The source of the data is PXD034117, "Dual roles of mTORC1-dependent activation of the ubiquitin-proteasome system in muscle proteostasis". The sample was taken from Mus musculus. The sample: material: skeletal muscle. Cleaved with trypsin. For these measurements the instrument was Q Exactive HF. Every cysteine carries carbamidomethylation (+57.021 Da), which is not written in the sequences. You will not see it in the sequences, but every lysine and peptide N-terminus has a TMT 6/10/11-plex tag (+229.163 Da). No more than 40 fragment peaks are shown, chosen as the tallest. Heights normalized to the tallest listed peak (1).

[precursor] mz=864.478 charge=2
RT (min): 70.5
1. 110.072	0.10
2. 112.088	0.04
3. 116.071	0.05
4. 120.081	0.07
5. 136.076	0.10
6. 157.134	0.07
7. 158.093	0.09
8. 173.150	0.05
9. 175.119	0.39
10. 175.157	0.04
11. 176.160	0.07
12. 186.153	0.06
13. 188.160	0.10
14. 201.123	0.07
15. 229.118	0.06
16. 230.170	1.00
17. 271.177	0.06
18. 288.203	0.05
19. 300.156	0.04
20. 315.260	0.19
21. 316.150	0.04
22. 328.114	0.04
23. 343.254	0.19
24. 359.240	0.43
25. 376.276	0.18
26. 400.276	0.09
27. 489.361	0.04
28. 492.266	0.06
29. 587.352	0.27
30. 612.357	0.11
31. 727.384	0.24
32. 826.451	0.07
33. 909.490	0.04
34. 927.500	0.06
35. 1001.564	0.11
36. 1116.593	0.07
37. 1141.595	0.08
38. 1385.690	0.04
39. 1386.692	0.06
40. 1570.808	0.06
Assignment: LGPDDVTVDIDAIR (prob. 0.99)
Modified residues: only the fixed ones
Formula: C72[13C]4H127N18[15N]O26
Share of listed intensity explained: 79%
Cleavages seen: 10 of 13
Source protein: Ubiquitin-protein ligase E3A (Ube3a, O08759)
Location: 222-235
Fragment matches: whole tag = 230.170, y3 = 359.240, y1 = 175.119, y5 = 587.352, b5 = 727.384, b1 = 343.254, a1 = 315.260, y9 = 1001.564, b4 = 612.357, b2 = 400.276, y1-NH3 = 158.093, b9 = 1141.595, y10 = 1116.593, b6 = 826.451, internal-VT = 201.123, y2-NH3 = 271.177, y13 M+1 = 1386.692, b7 = 927.500, internal-DI = 229.118, y2 = 288.203, internal-IDA = 300.156, internal-PDD = 328.114, y13 = 1385.690, b7-H2O = 909.490, R-NH3 immonium = 112.088, internal-DVT = 316.150